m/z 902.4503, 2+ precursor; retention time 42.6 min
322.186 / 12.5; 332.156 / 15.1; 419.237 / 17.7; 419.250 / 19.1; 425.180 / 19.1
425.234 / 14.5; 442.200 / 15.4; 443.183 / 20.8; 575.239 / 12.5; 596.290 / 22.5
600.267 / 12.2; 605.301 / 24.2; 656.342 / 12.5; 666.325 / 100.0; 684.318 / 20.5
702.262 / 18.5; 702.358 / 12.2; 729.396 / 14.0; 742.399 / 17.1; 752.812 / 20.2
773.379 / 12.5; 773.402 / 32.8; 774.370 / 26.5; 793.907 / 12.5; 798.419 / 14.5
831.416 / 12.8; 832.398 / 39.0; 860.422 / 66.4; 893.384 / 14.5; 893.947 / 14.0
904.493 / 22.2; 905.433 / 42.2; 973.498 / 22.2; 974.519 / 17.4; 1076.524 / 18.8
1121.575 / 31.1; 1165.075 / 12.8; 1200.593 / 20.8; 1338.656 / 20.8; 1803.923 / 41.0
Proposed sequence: EAGGQQLFISPAGEPFR
ID confidence: very strong, 99%
Next best: -
Modifications: none | Mass error: -5.0 ppm | Matched intensity: 41% | Bonds covered: 8 of 16 | Protein's organism: Caulobacter vibrioides | Precursor neutral mass: 1802.886 Da
Fragment annotation: 666.33 [b7-H2O], 860.42 [y8], 773.40 [y7], 605.30 [y5], 973.50 [y9], 443.18 [b5], 684.32 [b7], 425.18 [b5-H2O], 419.24 [y3], 893.95 [precursor-NH3^2], 831.42 [b8], 322.19 [y2], 793.91 [y15-NH3^2]

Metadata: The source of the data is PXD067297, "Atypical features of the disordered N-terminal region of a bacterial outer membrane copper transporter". The biological source of the sample is Caulobacter vibrioides NA1000. The sample: strain: NA1000; medium: PYE. The proteins were cleaved with trypsin. What were the spectra measured on? timsTOF Pro.